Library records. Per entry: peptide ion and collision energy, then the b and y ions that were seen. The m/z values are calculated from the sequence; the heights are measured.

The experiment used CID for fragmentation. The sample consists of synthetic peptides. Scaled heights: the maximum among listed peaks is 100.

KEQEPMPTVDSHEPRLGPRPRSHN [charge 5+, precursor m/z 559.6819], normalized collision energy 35
171.756[1] <y4 3+>
179.079[1] <y3 2+>
204.107[1] <y5 3+>
256.140[1] <y6 3+>
257.130[1] <y4 2+>
258.127[3] <b4 2+>
258.145[3] <b2>
270.120[1] <y2>
288.491[1] <y7 3+>
306.653[34] <b5 2+>
307.499[15] <y8 3+>
345.193[1] <y9 3+>
357.152[1] <y3>
372.173[7] <b6 2+>
383.707[1] <y6 2+>
386.203[4] <b3>
397.227[1] <y10 3+>
420.700[2] <b7 2+>
429.578[100] <y11 3+>
432.233[1] <y7 2+>
460.547[1] <b12 3+>
460.744[1] <y8 2+>
471.223[6] <b8 2+>
472.592[3] <y12 3+>
503.561[4] <b13 3+>
513.253[3] <y4>
515.246[63] <b4>
517.286[5] <y9 2+>
518.278[4] <y13 3+>
547.289[21] <y14 3+>
578.271[2] <b10 2+>
585.631[1] <y15 3+>
587.946[1] <b15 3+>
595.337[5] <y10 2+>
610.306[2] <y5>
612.299[68] <b5>
618.654[17] <y16 3+>
621.787[1] <b11 2+>
625.640[1] <b16 3+>
643.863[4] <y11 2+>
644.648[4] <b17 3+>
652.337[60] <y17 3+>
676.998[1] <b18 3+>
690.317[2] <b12 2+>
708.384[3] <y12 2+>
728.368[6] <y19 3+>
729.032[2] <b19 3+>
743.339[98] <b6>
754.838[42] <b13 2+>
760.719[7] <y20 3+>
766.407[4] <y6>
803.364[2] <b14 2+>
803.733[2] <y21 3+>
813.417[1] <b21 3+>
820.430[3] <y14 2+>
840.392[1] <b7>
842.427[1] <b22 3+>
846.419[1] <y22 3+>
863.459[1] <y7>
881.415[1] <b15 2+>
888.114[1] <b23 3+>
889.433[1] <y23 3+>
920.481[1] <y8>
927.478[1] <y16 2+>
941.440[2] <b8>
1014.994[1] <b18 2+>
1033.565[1] <y9>
1040.508[1] <b9>
1092.048[1] <y19 2+>
1141.571[1] <b20 2+>
1155.535[1] <b10>
1189.666[1] <y10>
1219.621[1] <b21 2+>

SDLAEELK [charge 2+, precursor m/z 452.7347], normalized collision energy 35
147.113[4] <y1>
203.066[34] <b2>
260.197[8] <y2>
316.150[30] <b3>
351.705[13] <y6 2+>
387.187[16] <b4>
389.239[10] <y3>
409.219[1] <y7 2+>
516.230[5] <b5>
518.282[45] <y4>
589.319[82] <y5>
645.273[6] <b6>
702.403[100] <y6>
758.357[8] <b7>
817.430[3] <y7>

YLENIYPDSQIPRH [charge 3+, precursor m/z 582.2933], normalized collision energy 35
205.119[1] <y3 2+>
261.661[1] <y4 2+>
277.155[13] <b2>
312.178[1] <y2>
325.690[1] <y5 2+>
369.206[4] <y6 2+>
406.197[4] <b3>
409.231[17] <y3>
426.720[1] <y7 2+>
475.246[17] <y8 2+>
520.240[4] <b4>
522.315[4] <y4>
556.778[42] <y9 2+>
613.320[9] <y10 2+>
633.324[12] <b5>
650.373[1] <y5>
670.341[27] <y11 2+>
734.863[100] <y12 2+>
737.405[3] <y6>
791.405[8] <y13 2+>
795.402[3] <b13 2+>
796.388[7] <b6>
852.432[1] <y7>
893.440[1] <b7>
949.485[9] <y8>
1008.467[2] <b8>
1095.499[1] <b9>
1112.548[1] <y9>
1223.558[2] <b10>
1225.632[1] <y10>
1336.642[1] <b11>
1339.675[1] <y11>